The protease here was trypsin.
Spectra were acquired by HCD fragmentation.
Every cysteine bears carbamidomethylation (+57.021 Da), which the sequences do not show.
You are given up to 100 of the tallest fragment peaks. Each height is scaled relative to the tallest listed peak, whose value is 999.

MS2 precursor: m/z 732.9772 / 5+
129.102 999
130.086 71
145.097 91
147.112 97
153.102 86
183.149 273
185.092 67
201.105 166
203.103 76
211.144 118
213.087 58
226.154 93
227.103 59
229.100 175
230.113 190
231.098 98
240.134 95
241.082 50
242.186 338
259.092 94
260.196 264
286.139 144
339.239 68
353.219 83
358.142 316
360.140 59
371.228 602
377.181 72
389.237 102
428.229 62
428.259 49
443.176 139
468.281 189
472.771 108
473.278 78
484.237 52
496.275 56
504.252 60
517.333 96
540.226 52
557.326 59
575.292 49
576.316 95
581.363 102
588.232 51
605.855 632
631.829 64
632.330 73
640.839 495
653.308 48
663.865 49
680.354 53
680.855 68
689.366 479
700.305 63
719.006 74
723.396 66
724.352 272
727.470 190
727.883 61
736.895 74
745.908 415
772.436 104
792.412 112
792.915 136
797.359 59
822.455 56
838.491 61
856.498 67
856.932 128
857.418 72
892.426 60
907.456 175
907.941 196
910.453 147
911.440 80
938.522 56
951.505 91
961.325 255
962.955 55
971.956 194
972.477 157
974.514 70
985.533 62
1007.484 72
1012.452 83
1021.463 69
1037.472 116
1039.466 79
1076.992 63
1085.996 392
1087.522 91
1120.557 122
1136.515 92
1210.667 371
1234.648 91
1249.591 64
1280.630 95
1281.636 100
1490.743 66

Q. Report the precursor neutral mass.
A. (m/z − 1.00728) × 5 = 3659.850 Da.

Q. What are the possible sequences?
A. IKEPIKEPSEEPLPMETEEEDPKEEPIKEIK [99%]

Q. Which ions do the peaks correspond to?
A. 147.112 is y1; 260.196 is y2; 389.237 is y3; 517.333 is y4; 727.470 is y6; 557.326 is y9 2+; 605.855 is y10 2+; 727.883 is y12 2+; 792.412 is y13 2+; 856.932 is y14 2+; 907.456 is y15 2+; 724.352 is y18 3+; 242.186 is b2; 371.228 is b3; 468.281 is b4; 581.363 is b5; 576.316 is b10 2+; 640.839 is b11 2+; 689.366 is b12 2+; 745.908 is b13 2+; 129.102 is y1-H2O; 130.086 is y1-NH3; 353.219 is b3-H2O; 631.829 is b11-H2O 2+; 632.330 is b11-NH3 2+; 680.354 is b12-H2O 2+; 680.855 is b12-NH3 2+; 736.895 is b13-H2O 2+; 183.149 is internal PI-CO; 185.092 is internal PS; 201.105 is internal PM-CO; 203.103 is internal ET-CO; 211.144 is internal PI; 213.087 is internal DP; 226.154 is internal PK; 227.103 is internal EP; 229.100 is internal PM; 231.098 is internal ET; 241.082 is internal EE-H2O; 259.092 is internal EE; 339.239 is internal PIK; 358.142 is internal PME; 360.140 is internal ETE; 443.176 is internal EPSE; 484.237 is internal PKEE; 540.226 is internal PSEEP; 588.232 is internal PMETE; 653.308 is internal PSEEPL; 792.915 is y13 2+ M+1

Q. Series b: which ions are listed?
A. b2, b3, b4, b5, b10, b11, b12 and b13.